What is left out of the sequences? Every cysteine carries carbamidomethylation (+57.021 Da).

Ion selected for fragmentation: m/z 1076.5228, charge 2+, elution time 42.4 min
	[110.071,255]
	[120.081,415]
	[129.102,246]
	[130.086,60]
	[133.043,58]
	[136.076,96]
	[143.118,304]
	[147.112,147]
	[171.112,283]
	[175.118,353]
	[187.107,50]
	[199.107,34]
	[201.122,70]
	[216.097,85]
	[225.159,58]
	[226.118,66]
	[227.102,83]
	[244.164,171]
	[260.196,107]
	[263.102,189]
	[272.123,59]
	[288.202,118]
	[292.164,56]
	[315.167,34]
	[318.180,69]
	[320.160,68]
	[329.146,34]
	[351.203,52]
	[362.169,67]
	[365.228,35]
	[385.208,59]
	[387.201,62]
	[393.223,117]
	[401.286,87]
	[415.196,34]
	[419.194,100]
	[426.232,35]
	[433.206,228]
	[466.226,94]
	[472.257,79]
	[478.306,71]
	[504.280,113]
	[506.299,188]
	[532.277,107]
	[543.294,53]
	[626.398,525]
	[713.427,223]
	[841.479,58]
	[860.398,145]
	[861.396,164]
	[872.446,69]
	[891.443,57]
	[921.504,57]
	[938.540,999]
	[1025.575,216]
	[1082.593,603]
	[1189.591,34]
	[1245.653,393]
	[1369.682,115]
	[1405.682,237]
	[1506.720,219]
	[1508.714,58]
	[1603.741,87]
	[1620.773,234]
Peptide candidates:
1) GIFDVNTCYGSPQSPQLIR, 0.99
Theoretical neutral mass: 2151.0419 Da
Error: -5.0 ppm
Stretches of unproven order: G1-I2, P15-Q16
Interpreted peaks: y1 at 175.118 | y2 at 288.202 | y3 at 401.286 | y5 at 626.398 | y6 at 713.427 | y7 at 841.479 | y8 at 938.540 | y9 at 1025.575 | y10 at 1082.593 | y11 at 1245.653 | y12 at 1405.682 | y13 at 1506.720 | y14 at 1620.773 | b2 at 171.112 | b3 at 318.180 | b4 at 433.206 | b5 at 532.277 | y8-NH3 at 921.504 | y9-H2O 2+ at 504.280 | y14-NH3 at 1603.741 | b4-H2O at 415.196 | a2 at 143.118 | internal NT at 216.097 | internal PQ at 226.118 | internal FD at 263.102 | internal VNT at 315.167 | internal DVN at 329.146 | internal FDV at 362.169 | internal SPQL at 426.232 | immonium F at 120.081 | immonium C(cam) at 133.043 | immonium Y at 136.076

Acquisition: The sample is from Homo sapiens. Sample details: run type: fraction series; strain: HCCLM3; material: cells; health: hepatocellular carcinoma; method: Q Exactive, data-dependent LC-MS/MS. Ion dissociation was performed by HCD.